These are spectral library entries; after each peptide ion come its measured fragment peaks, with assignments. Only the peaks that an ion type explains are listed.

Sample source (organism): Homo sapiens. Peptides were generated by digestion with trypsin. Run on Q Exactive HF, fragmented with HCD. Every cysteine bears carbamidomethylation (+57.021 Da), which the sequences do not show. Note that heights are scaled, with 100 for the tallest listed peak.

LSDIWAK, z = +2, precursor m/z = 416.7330
129.102  100.0 "y1-18",
130.086  45.6 "y1-17",
147.113  77.8 "y1",
159.092  42.7 "Imm-W",
173.129  35.6 "a2",
200.140  13.1 "y2-18",
201.123  34.2 "b2",
218.150  26.5 "y2",
316.151  13.1 "b3",
404.229  33.1 "y3",
517.314  14.9 "y4",
632.338  25.0 "y5",
719.373  59.3 "y6"
ID confidence: very likely, 90%